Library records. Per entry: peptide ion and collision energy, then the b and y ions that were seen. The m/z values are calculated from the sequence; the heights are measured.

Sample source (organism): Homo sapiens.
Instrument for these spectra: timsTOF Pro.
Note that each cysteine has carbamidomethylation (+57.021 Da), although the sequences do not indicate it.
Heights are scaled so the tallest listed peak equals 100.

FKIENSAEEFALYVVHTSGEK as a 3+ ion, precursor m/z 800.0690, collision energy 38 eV
m/z 276.171 (I=58) b2
m/z 428.730 (I=83) y8^2+
m/z 460.230 (I=83) b8^2+
m/z 510.261 (I=93) y9^2+
m/z 521.257 (I=65) y5
m/z 524.751 (I=66) b9^2+
m/z 566.803 (I=54) y10^2+
m/z 598.285 (I=42) b10^2+
m/z 602.322 (I=38) y11^2+
m/z 633.804 (I=66) b11^2+
m/z 658.315 (I=41) y6
m/z 690.346 (I=47) b12^2+
m/z 719.372 (I=25) b6
m/z 757.384 (I=48) y7
m/z 790.409 (I=54) b7
m/z 856.452 (I=85) y8
m/z 919.452 (I=91) b8
m/z 939.475 (I=54) b16^2+
m/z 940.955 (I=100) y17^2+
m/z 1005.476 (I=35) y18^2+
m/z 1019.516 (I=46) y9
m/z 1048.495 (I=15) b9
m/z 1062.018 (I=47) y19^2+
m/z 1062.026 (I=47) b19^2+
m/z 1132.600 (I=36) y10
m/z 1195.563 (I=49) b10
m/z 1203.637 (I=36) y11
m/z 1266.600 (I=42) b11
m/z 1350.705 (I=33) y12
m/z 1379.684 (I=38) b12
m/z 1479.748 (I=29) y13
m/z 1542.747 (I=26) b13

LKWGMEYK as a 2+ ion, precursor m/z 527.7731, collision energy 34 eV
m/z 310.176 (I=100) y2
m/z 428.266 (I=79) b3
m/z 439.219 (I=93) y3
m/z 570.259 (I=75) y4
m/z 627.281 (I=61) y5
m/z 745.370 (I=42) b6
m/z 813.360 (I=73) y6

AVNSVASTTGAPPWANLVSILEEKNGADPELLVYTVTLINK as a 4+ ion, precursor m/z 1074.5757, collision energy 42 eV
m/z 261.156 (I=100) y2
m/z 374.240 (I=98) y3
m/z 471.256 (I=33) b5
m/z 487.324 (I=85) y4
m/z 525.813 (I=53) y9^2+
m/z 542.293 (I=51) b6
m/z 588.372 (I=22) y5
m/z 629.325 (I=31) b7
m/z 687.440 (I=51) y6
m/z 730.373 (I=20) b8
m/z 788.488 (I=57) y7
m/z 951.551 (I=95) y8
m/z 959.479 (I=43) b11
m/z 1123.599 (I=66) y20^2+